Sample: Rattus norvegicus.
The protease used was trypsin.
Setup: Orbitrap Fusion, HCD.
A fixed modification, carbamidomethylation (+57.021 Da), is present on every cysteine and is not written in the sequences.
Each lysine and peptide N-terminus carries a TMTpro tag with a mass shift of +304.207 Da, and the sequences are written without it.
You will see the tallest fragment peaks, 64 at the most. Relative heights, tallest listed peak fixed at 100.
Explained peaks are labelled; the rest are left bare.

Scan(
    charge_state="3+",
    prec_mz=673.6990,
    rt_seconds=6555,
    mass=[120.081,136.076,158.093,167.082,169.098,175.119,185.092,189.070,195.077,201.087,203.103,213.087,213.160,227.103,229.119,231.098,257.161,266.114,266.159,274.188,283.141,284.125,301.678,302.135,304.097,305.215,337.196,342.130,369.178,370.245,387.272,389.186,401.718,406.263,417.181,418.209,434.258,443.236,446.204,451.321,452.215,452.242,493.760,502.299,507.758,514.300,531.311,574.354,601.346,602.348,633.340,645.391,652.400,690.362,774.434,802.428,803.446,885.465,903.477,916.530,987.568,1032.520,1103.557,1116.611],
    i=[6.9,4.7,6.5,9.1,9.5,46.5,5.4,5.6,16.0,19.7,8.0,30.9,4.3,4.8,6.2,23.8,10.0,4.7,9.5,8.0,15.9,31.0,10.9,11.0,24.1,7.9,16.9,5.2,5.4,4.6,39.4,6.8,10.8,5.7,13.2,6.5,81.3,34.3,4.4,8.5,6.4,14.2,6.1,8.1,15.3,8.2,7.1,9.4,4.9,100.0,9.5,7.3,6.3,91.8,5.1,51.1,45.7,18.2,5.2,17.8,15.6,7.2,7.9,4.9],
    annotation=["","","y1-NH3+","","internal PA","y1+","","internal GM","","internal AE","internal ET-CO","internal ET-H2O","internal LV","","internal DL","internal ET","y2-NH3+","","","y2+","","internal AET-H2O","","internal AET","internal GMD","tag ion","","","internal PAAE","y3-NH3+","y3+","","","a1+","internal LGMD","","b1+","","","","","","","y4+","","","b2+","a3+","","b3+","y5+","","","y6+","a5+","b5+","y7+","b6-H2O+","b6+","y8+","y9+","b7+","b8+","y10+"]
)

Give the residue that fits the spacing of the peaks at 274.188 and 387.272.
Difference 113.084, in line with leucine or isoleucine (L/I) (residue mass 113.084).

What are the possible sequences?
EPAAETEALLGMDLVR
Confidence: confident

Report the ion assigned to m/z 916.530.
m/z 916.530, ion y8+, the last 8 residues (LLGMDLVR), charge 1+.

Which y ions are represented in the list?
y1, y2, y3, y4, y5, y6, y7, y8, y9 and y10.